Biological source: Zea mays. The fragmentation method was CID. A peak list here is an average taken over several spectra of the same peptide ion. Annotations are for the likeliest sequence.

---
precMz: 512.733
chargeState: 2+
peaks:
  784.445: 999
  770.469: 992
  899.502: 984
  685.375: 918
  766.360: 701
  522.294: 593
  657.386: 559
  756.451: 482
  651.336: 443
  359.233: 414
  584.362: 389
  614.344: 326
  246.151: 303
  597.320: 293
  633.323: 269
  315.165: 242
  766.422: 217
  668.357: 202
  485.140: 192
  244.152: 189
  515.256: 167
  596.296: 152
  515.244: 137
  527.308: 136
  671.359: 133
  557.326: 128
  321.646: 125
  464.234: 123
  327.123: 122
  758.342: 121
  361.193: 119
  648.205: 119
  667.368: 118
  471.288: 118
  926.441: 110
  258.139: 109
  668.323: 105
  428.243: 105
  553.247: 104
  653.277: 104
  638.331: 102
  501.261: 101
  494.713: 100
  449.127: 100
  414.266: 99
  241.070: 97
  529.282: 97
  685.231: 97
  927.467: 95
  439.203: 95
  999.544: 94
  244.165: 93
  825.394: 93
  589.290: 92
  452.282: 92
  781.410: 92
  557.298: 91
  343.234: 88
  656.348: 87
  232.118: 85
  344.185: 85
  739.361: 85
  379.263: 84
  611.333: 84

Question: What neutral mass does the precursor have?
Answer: Subtract 1.00728 from the m/z and multiply the result by 2: 1023.451 Da.

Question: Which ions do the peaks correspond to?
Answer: 246.151 y2 | 359.233 y3 | 439.203 y7-H2O^2+ | 485.140 b4-H2O | 522.294 y4 | 633.323 y5-H2O | 648.205 b5-H2O | 651.336 y5 | 766.360 y6

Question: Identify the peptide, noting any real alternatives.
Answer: EEDEYLAR
Chance of being right: 99%
Other candidates: n/a

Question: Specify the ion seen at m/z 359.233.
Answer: It is y3 at m/z 359.233: the last 3 residues (LAR), charge 1+.

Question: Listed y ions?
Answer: y2, y3, y4, y5 and y6.